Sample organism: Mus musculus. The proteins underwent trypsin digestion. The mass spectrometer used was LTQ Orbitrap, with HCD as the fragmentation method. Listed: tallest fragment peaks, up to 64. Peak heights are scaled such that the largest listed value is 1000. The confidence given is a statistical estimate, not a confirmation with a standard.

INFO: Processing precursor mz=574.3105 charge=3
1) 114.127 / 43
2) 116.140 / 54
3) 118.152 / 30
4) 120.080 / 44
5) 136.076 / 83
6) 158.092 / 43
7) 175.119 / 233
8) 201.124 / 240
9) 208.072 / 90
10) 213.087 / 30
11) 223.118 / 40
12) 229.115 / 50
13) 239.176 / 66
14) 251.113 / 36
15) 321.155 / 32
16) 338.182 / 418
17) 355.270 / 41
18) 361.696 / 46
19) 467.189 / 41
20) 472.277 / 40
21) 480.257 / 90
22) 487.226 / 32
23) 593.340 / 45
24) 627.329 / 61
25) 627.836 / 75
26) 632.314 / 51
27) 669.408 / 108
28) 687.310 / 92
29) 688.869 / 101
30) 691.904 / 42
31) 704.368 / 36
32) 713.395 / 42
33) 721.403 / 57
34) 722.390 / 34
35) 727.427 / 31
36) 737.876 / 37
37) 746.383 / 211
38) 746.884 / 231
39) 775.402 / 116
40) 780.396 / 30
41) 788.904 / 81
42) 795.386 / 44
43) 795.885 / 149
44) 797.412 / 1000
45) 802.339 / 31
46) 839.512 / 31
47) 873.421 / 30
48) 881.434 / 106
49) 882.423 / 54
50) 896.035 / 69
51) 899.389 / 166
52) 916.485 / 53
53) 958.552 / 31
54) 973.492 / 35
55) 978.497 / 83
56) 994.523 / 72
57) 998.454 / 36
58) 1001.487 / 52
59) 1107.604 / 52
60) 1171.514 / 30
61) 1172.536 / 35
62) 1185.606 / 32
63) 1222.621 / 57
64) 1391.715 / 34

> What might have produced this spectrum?
(+28.03)-VTNRDIIC(+57.02)QIAYAR
Posterior probability: 90%

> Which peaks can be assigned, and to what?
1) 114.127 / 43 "none"
2) 116.140 / 54 "none"
3) 118.152 / 30 "none"
4) 120.080 / 44 "none"
5) 136.076 / 83 "imm(Y)"
6) 158.092 / 43 "y1-NH3"
7) 175.119 / 233 "y1"
8) 201.124 / 240 "none"
9) 208.072 / 90 "none"
10) 213.087 / 30 "none"
11) 223.118 / 40 "none"
12) 229.115 / 50 "none"
13) 239.176 / 66 "none"
14) 251.113 / 36 "none"
15) 321.155 / 32 "none"
16) 338.182 / 418 "none"
17) 355.270 / 41 "none"
18) 361.696 / 46 "none"
19) 467.189 / 41 "none"
20) 472.277 / 40 "none"
21) 480.257 / 90 "y4"
22) 487.226 / 32 "TNRD internal"
23) 593.340 / 45 "y5"
24) 627.329 / 61 "none"
25) 627.836 / 75 "none"
26) 632.314 / 51 "none"
27) 669.408 / 108 "none"
28) 687.310 / 92 "none"
29) 688.869 / 101 "none"
30) 691.904 / 42 "none"
31) 704.368 / 36 "y6-NH3"
32) 713.395 / 42 "none"
33) 721.403 / 57 "y6"
34) 722.390 / 34 "none"
35) 727.427 / 31 "none"
36) 737.876 / 37 "y12-H2O++"
37) 746.383 / 211 "none"
38) 746.884 / 231 "y12++"
39) 775.402 / 116 "none"
40) 780.396 / 30 "none"
41) 788.904 / 81 "y13-NH3++"
42) 795.386 / 44 "none"
43) 795.885 / 149 "none"
44) 797.412 / 1000 "y13++"
45) 802.339 / 31 "none"
46) 839.512 / 31 "none"
47) 873.421 / 30 "none"
48) 881.434 / 106 "y7"
49) 882.423 / 54 "none"
50) 896.035 / 69 "none"
51) 899.389 / 166 "none"
52) 916.485 / 53 "none"
53) 958.552 / 31 "none"
54) 973.492 / 35 "none"
55) 978.497 / 83 "none"
56) 994.523 / 72 "y8"
57) 998.454 / 36 "none"
58) 1001.487 / 52 "none"
59) 1107.604 / 52 "y9"
60) 1171.514 / 30 "none"
61) 1172.536 / 35 "none"
62) 1185.606 / 32 "none"
63) 1222.621 / 57 "y10"
64) 1391.715 / 34 "none"

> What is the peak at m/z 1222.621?
The signal at m/z 1222.621 corresponds to y10, namely the last 10 residues (DIICQIAYAR), charge 1+.

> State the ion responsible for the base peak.
Ion y13++ is the peak at m/z 797.412: the last 13 residues (TNRDIICQIAYAR), charge 2+.

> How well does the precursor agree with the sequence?
With a calculated m/z of 574.3103, the error comes to +0.4 ppm.

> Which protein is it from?
Large ribosomal subunit protein uL18 (Rpl5, P47962), residues 55 to 68.